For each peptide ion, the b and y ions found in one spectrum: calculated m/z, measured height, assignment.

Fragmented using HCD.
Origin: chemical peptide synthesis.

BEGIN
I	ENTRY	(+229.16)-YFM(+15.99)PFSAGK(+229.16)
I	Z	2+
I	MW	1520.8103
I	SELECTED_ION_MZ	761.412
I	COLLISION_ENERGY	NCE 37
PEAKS
(376.276,16)[y1]  (393.234,81)[b1]  (418.247,3)[y6^2]  (433.297,38)[y2]  (504.334,28)[y3]  (540.302,76)[b2]  (591.366,38)[y4]  (687.337,15)[b3]
(738.435,14)[y5]  (835.488,100)[y6]  (931.459,2)[b5]  (982.523,2)[y7]  (1018.491,1)[b6]  (1089.528,1)[b7]  (1129.591,2)[y8]  (1146.549,1)[b8]
END

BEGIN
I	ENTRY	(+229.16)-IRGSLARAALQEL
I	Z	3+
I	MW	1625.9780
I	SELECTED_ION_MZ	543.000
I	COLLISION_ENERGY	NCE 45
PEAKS
(132.102,100)[y1]  (250.181,30)[b2^2]  (278.692,11)[b3^2]  (322.208,11)[b4^2]  (343.254,26)[b1]  (378.750,13)[b5^2]  (414.269,26)[b6^2]  (492.319,39)[b7^2]
(527.838,33)[b8^2]  (556.377,11)[b3]  (563.356,54)[b9^2]  (619.898,76)[b10^2]  (683.928,24)[b11^2]  (748.449,4)[b12^2]  (756.493,7)[b5]  (827.530,11)[b6]
(871.500,7)[y8]  (1128.637,7)[y11]
END

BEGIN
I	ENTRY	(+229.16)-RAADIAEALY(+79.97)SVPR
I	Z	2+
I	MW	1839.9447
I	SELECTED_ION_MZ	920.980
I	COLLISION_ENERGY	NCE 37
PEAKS
(175.119,76)[y1]  (272.172,85)[y2]  (371.240,6)[y3]  (386.271,27)[b1]  (457.308,6)[b2]  (458.272,12)[y4]  (478.772,6)[b7^2]  (514.290,22)[b8^2]
(528.346,10)[b3]  (570.832,17)[b9^2]  (643.372,100)[b4]  (692.347,15)[b10^2]  (701.302,6)[y5]  (735.863,11)[b11^2]  (756.457,11)[b5]  (814.386,7)[y6]
(827.494,9)[b6]  (833.924,2)[b13^2]  (885.423,24)[y7]  (956.536,16)[b7]  (1014.466,7)[y8]  (1027.573,7)[b8]  (1085.503,11)[y9]  (1140.657,7)[b9]
(1198.587,38)[y10]  (1313.614,4)[y11]  (1383.687,4)[b10]  (1384.651,4)[y12]  (1455.688,11)[y13]  (1470.719,4)[b11]  (1569.788,9)[b12]
END